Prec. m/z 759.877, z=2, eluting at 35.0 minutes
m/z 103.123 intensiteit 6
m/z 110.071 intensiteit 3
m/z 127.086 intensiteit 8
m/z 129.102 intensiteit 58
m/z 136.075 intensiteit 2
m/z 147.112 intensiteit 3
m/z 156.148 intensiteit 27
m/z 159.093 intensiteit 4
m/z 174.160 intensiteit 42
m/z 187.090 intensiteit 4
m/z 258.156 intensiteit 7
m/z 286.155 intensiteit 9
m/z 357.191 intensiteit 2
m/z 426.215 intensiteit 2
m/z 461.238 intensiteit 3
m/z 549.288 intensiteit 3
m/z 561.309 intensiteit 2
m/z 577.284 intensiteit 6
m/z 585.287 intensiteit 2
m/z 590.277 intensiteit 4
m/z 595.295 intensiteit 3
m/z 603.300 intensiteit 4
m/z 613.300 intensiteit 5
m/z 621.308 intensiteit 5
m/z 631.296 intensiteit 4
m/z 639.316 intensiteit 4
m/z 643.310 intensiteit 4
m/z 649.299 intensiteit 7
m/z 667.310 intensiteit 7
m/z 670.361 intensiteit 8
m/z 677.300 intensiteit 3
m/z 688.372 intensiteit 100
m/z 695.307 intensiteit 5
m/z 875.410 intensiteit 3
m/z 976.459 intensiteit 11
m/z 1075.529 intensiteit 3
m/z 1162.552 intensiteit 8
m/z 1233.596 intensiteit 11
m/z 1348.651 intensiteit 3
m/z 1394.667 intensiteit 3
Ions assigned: 147.112 (y1) | 461.238 (y5) | 590.277 (y6) | 875.410 (y9) | 976.459 (y10) | 1075.529 (y11) | 1162.552 (y12) | 1233.596 (y13) | 286.155 (b2) | 357.191 (b3) | 129.102 (y1-H2O) | 426.215 (b4-H2O) | 159.093 (imm. W)
Call: VWASVTDAVEGEAGK [0.99]
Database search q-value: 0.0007 | Precursor neutral mass: 1517.739 Da

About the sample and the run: The digest was prepared with trypsin.